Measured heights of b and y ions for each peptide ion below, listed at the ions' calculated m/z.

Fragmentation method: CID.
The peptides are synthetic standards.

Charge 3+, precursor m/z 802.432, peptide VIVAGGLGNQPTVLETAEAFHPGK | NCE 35
293.161 1 y5^2
301.187 2 y3
312.228 5 b3
383.265 3 b4
393.201 1 y7^2
438.246 3 y4
440.287 4 b5
479.243 1 y9^2
497.308 6 b6
585.314 1 y5
600.306 1 y11^2
610.392 15 b7
656.352 3 y6
667.414 5 b8
700.364 1 y13^2
748.891 14 y14^2
781.457 4 b9
785.394 9 y7
812.920 4 y15^2
856.431 2 y8
869.942 22 y16^2
898.452 100 y17^2
909.515 3 b10
954.994 19 y18^2
957.479 2 y9
983.505 37 y19^2
1006.568 1 b11
1012.016 84 y20^2
1047.534 56 y21^2
1053.055 2 b21^2
1086.521 2 y10
1097.069 35 y22^2
1101.581 1 b22^2
1107.616 1 b12
1130.092 1 b23^2
1199.605 1 y11
1206.684 1 b13
1298.674 1 y12
1319.768 1 b14
1399.722 1 y13
1448.811 1 b15
1496.774 1 y14
1620.896 1 b17
1749.938 1 b18
1795.897 1 y17
1968.044 1 b20

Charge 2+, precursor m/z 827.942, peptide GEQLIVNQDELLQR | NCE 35
303.178 9 y2
315.130 8 b3
416.262 18 y3
428.214 16 b4
451.241 1 y7^2
508.262 1 y8^2
529.346 18 y4
541.298 29 b5
557.796 1 y9^2
614.338 1 y10^2
640.366 33 b6
658.388 9 y5
670.880 2 y11^2
734.910 10 y12^2
754.409 5 b7
773.415 22 y6
799.431 1 y13^2
882.468 7 b8
901.474 18 y7
997.495 5 b9
1015.517 100 y8
1114.585 97 y9
1126.537 8 b10
1227.669 23 y10
1239.622 13 b11
1340.753 6 y11
1352.706 11 b12
1468.812 1 y12
1480.764 9 b13

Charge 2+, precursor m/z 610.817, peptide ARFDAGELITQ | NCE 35
228.146 1 b2
248.124 51 y2
361.208 9 y3
374.175 1 b7^2
375.214 1 b3
430.717 2 b8^2
474.292 12 y4
487.259 11 b9^2
490.241 3 b4
537.783 26 b10^2
561.278 5 b5
575.299 1 y10^2
603.335 1 y5
618.299 1 b6
660.356 3 y6
731.393 2 y7
747.342 16 b7
846.420 1 y8
860.426 24 b8
973.510 100 b9
993.489 2 y9
1074.558 30 b10

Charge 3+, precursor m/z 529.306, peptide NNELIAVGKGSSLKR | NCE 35
152.111 1 y2^2
175.119 4 y1
229.093 16 b2
252.169 1 y4^2
303.214 1 y2
324.195 8 y6^2
358.136 16 b3
388.243 2 y7^2
416.754 34 y8^2
470.267 1 b9^2
471.220 14 b4
498.777 1 b10^2
501.806 67 y10^2
503.330 34 y4
542.293 1 b11^2
558.348 2 y11^2
584.304 5 b5
590.362 2 y5
614.890 84 y12^2
642.351 1 b13^2
647.383 10 y6
655.341 4 b6
679.412 100 y13^2
706.399 1 b14^2
736.433 27 y14^2
754.409 2 b7
775.478 1 y7
811.431 1 b8
832.500 2 y8
931.568 1 y9
939.526 1 b9
996.547 1 b10
1002.605 1 y10
1083.579 1 b11
1115.690 1 y11
1170.611 1 b12
1283.695 1 b13

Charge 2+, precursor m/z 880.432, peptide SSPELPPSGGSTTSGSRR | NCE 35
272.124 1 b3
331.220 1 y2
401.167 5 b4
418.252 2 y3
454.731 1 y9^2
475.274 1 y4
483.242 1 y10^2
514.251 5 b5
526.758 2 y11^2
562.306 5 y5
575.284 6 y12^2
611.304 2 b6
623.810 74 y13^2
663.353 3 y6
680.352 100 y14^2
708.356 1 b7
764.401 1 y7
793.376 45 b17^2
793.400 45 y16^2
795.388 3 b8
836.916 10 y17^2
851.433 4 y8
852.410 2 b9
908.454 1 y9
909.431 3 b10
965.476 2 y10
996.463 1 b11
1052.508 1 y11
1097.511 1 b12
1149.561 6 y12
1198.559 1 b13
1246.613 18 y13
1285.591 1 b14
1342.612 2 b15
1359.698 1 y14
1429.644 1 b16
1488.740 1 y15
1585.745 5 b17
1585.793 5 y16

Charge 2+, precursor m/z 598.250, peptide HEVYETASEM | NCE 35
267.109 2 b2
279.101 10 y2
366.133 28 y3
366.177 28 b3
380.169 1 b6^2
415.688 22 b7^2
437.170 13 y4
459.204 9 b8^2
523.725 79 b9^2
529.241 9 b4
538.218 24 y5
658.283 29 b5
667.260 7 y6
759.331 19 b6
830.324 77 y7
830.368 77 b7
917.400 45 b8
929.392 2 y8
1046.443 100 b9
1058.435 1 y9

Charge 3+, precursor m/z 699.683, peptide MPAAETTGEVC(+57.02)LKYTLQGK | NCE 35
204.134 1 y2
223.142 1 y4^2
229.101 3 b2
300.138 8 b3
332.193 3 y3
355.198 2 y6^2
371.175 6 b4
419.245 2 y7^2
445.277 3 y4
500.217 7 b5
546.325 5 y5
555.802 7 y9^2
601.265 5 b6
605.337 23 y10^2
669.858 12 y11^2
702.313 1 b7
709.388 12 y6
748.893 20 y13^2
759.334 4 b8
776.363 3 b14^2
799.416 49 y14^2
826.887 3 b15^2
837.483 8 y7
863.938 59 y15^2
888.377 7 b9
899.456 63 y16^2
934.975 100 y17^2
950.567 3 y8
975.969 6 b18^2
987.445 3 b10
1110.598 5 y9
1147.476 3 b11
1209.666 3 y10
1260.560 2 b12
1338.709 1 y11
1388.655 1 b13
1395.730 2 y12
1496.778 1 y13

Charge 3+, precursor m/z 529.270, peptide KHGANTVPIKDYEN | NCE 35
162.095 1 b3^2
254.635 1 b5^2
262.103 1 y2
266.161 1 b2
305.159 2 b6^2
323.183 6 b3
354.693 100 b7^2
391.190 1 y6^2
394.220 1 b4
403.219 1 b8^2
425.167 1 y3
439.716 55 y7^2
459.761 1 b9^2
489.251 1 y8^2
508.263 3 b5
539.774 1 y9^2
540.194 1 y4
581.322 1 b11^2
609.310 4 b6
632.314 1 y11^2
660.825 1 y12^2
662.854 1 b12^2
668.289 2 y5
708.379 27 b7
727.375 18 b13^2
729.355 2 y13^2
781.373 1 y6
805.432 1 b8
878.425 70 y7
918.516 1 b9
977.494 1 y8
1078.542 1 y9

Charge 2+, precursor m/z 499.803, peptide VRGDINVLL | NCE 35
214.616 1 b4^2
245.186 18 y2
256.177 1 b2
271.158 1 b5^2
313.198 1 b3
328.180 1 b6^2
344.254 1 y3
377.714 32 b7^2
428.225 1 b4
434.256 100 b8^2
450.269 1 y8^2
458.297 1 y4
541.309 2 b5
571.381 1 y5
655.352 4 b6
686.408 1 y6
743.430 1 y7
754.421 60 b7
867.505 9 b8

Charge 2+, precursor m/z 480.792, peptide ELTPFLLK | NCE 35
147.113 3 y1
243.134 3 b2
260.197 17 y2
260.678 17 y4^2
309.205 16 y5^2
344.182 1 b3
359.729 18 y6^2
373.281 5 y3
416.271 1 y7^2
520.349 4 y4
588.303 1 b5
617.402 100 y5
701.387 1 b6
718.450 12 y6
814.471 1 b7
831.534 1 y7

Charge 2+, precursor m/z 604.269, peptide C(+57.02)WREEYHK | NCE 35
284.172 9 y2
288.642 2 y4^2
347.117 11 b2
353.164 1 y5^2
381.155 5 b5^2
431.214 12 y6^2
447.235 40 y3
462.687 17 b6^2
524.254 17 y7^2
531.217 100 b7^2
576.278 78 y4
632.261 12 b4
761.304 67 b5
861.421 12 y6
924.367 49 b6
1047.501 2 y7
1061.426 76 b7

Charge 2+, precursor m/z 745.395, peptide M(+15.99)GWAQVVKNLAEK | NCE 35
276.155 12 y2
347.193 18 y3
391.143 52 b3
401.245 1 y7^2
450.779 2 y8^2
460.277 14 y4
462.181 20 b4
515.761 3 b9^2
550.327 20 y10^2
572.303 14 b10^2
574.320 48 y5
590.239 25 b5
607.821 8 b11^2
643.367 47 y11^2
671.878 31 y12^2
672.342 31 b12^2
689.308 33 b6
702.414 66 y6
788.376 36 b7
801.483 86 y7
900.551 65 y8
916.471 7 b8
1028.610 51 y9
1030.514 11 b9
1099.647 100 y10
1143.598 24 b10
1214.635 41 b11
1285.726 1 y11
1342.748 8 y12
1343.678 32 b12

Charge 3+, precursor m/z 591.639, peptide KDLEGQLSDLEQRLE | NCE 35
179.110 1 b3^2
209.126 1 y3^2
244.129 1 b2
261.145 7 y2
272.142 1 b5^2
273.156 1 y4^2
336.172 1 b6^2
337.677 2 y5^2
357.213 1 b3
392.714 4 b7^2
394.219 6 y6^2
417.246 15 y3
436.230 6 b8^2
451.733 3 y7^2
486.256 7 b4
493.743 11 b9^2
495.249 4 y8^2
543.277 4 b5
545.304 31 y4
550.285 21 b10^2
551.791 4 y9^2
614.806 15 b11^2
644.331 4 y11^2
671.336 8 b6
674.347 31 y5
678.836 15 b12^2
708.852 1 y12^2
756.886 63 b13^2
765.394 1 y13^2
784.420 7 b7
787.431 5 y6
813.428 100 b14^2
822.907 2 y14^2
871.452 4 b8
902.458 6 y7
986.479 9 b9
989.490 4 y8
1099.563 3 b10
1102.574 1 y9
1228.606 1 b11
1230.632 1 y10
1356.664 1 b12

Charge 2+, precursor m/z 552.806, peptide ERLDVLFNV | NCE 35
232.129 42 y2
286.151 3 b2
307.169 1 b5^2
379.198 47 y3
399.235 3 b3
437.245 17 b7^2
488.285 4 y8^2
492.282 32 y4
494.267 86 b8^2
514.262 7 b4
591.350 3 y5
613.330 37 b5
706.377 1 y6
726.414 76 b6
819.461 3 y7
873.483 100 b7
975.562 1 y8
987.526 15 b8